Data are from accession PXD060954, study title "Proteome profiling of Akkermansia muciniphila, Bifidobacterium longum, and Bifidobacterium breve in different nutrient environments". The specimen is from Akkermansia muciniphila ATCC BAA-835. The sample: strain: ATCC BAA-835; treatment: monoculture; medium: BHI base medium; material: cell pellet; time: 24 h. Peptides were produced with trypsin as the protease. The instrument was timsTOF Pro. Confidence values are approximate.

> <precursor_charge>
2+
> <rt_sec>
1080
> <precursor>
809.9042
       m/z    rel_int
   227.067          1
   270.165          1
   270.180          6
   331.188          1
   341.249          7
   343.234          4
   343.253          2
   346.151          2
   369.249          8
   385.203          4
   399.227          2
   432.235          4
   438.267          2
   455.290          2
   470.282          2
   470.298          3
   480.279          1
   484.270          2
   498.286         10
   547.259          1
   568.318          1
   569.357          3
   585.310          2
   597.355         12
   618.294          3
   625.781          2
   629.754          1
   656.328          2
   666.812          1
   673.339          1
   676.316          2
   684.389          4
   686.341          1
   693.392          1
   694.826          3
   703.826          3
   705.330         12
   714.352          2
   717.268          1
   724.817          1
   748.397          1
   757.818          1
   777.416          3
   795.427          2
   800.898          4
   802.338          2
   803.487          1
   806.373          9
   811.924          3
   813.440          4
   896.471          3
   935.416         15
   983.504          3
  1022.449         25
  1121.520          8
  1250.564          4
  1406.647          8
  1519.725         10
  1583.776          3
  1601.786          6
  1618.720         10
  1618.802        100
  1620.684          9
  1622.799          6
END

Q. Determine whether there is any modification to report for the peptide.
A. None to report.

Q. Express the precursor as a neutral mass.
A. In daltons, 1617.794, from (m/z − 1.00728) × 2.

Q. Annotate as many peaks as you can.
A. y3 +WAR 432.235, y4 +D 547.259, y5 +A 618.294, y6 +S 705.330, y7 +T 806.373, y8 +E 935.416, y9 +S 1022.449, y10 +V 1121.520, y11 +E 1250.564, y11++ 625.781, y13 +GV 1406.647, y13++ 703.826, y14 +L 1519.725, b3 +VLG 270.180, b4 +V 369.249, b5 +E 498.286, b6 +V 597.355, b7 +S 684.389, b8 +E 813.440, y12-NH3++ 666.812, y13-H2O++ 694.826, b5-H2O 480.279, b8-H2O 795.427, b9-H2O 896.471, b10-H2O 983.504, a5 470.298, p-H2O++ 800.898, p 1618.802, GVEV internal 385.203

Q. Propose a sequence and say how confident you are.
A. VLGVEVSETSADWAR, 99%